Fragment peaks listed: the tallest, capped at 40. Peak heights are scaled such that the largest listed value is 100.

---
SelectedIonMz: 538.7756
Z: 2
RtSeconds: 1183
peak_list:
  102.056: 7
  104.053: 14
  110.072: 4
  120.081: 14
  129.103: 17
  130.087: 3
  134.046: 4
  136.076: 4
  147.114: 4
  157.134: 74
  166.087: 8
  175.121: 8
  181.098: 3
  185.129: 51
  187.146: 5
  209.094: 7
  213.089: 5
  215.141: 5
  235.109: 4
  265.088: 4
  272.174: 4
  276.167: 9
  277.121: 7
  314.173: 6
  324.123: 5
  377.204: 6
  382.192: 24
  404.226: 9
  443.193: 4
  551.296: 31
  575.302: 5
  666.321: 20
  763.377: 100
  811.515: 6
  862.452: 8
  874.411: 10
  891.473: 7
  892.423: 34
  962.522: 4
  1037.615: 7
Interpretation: AIEPDFQTR, very strong, 99%
PTMs: none
Formula: C47H73N13O16
Precursor mass error: +6.3 ppm
Intensity explained: 73%
Protein: Uncharacterized 2Fe-2 and 4Fe-4S clusters-containing protein, contains DUF4445 domain (SAMN02745219_02136, A0A1M6HWW1)
Measured neutral mass: 1075.537 Da
Termini: one end was not made by the enzyme
Order not fixed by the main ion series: A1-I2
Peak identities: 175.121 [y1], 276.167 [y2], 404.226 [y3], 551.296 [y4], 666.321 [y5], 763.377 [y6], 382.192 [y6^2+], 892.423 [y7], 185.129 [b2], 314.173 [b3], 874.411 [y7-H2O], 157.134 [a2], 213.089 [PD internal], 102.056 [Imm-E], 120.081 [Imm-F]

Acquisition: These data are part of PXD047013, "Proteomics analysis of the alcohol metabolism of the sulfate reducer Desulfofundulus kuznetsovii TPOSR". Organism: Desulfofundulus sp. TPOSR. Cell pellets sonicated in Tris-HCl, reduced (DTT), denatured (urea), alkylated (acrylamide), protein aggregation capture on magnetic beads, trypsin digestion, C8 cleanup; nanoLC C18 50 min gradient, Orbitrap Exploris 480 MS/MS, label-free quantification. Recorded for this sample: strain: TPOSR (DSM 110707); genome: GCF_011393055.1; material: cells; treatment: methanol (20 mM) as electron donor; time: mid-exponential phase. Digestion protease: trypsin. The instrument was Orbitrap Exploris 480, and the fragmentation method was HCD.